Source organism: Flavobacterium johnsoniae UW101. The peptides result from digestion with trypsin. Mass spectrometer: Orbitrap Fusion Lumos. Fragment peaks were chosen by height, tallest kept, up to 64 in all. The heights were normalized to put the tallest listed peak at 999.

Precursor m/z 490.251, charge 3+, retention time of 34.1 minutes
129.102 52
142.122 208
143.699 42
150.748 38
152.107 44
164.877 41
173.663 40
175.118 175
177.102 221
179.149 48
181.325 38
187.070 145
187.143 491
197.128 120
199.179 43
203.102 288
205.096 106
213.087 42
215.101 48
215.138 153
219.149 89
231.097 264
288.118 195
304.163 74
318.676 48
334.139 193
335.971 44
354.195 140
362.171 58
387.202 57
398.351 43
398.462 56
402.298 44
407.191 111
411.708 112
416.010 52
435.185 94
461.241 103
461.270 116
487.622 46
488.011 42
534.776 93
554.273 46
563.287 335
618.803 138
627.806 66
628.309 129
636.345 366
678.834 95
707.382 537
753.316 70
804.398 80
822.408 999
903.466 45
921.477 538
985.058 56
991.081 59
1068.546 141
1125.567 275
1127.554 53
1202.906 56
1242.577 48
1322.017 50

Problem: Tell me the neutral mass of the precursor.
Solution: With 1.00728 as the proton mass, (m/z − 1.00728) × 3 = 1467.731 Da.

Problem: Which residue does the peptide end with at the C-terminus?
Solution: Arginine, R.

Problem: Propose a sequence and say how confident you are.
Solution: ITEGFVDAFGKER
Reliability: 0.99

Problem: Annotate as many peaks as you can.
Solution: 175.118 is y1 | 177.102 is int(GF-CO) | 187.070 is int(EG) | 187.143 is a2 | 197.128 is b2-H2O | 203.102 is int(TE-CO) | 205.096 is int(GF) | 213.087 is int(TE-H2O) | 215.101 is int(VD) | 215.138 is b2 | 231.097 is int(TE) | 288.118 is int(TEG) | 304.163 is y2 | 318.676 is y5++ | 334.139 is int(EGF) | 354.195 is y6++ | 362.171 is int(FVD) | 411.708 is y7++ | 435.185 is int(TEGF) | 461.241 is y8++ | 534.776 is y9++ | 563.287 is y10++ | 618.803 is y11-H2O++ | 627.806 is y11++ | 636.345 is y5 | 707.382 is y6 | 804.398 is y7-H2O | 822.408 is y7 | 903.466 is y8-H2O | 921.477 is y8 | 1068.546 is y9 | 1125.567 is y10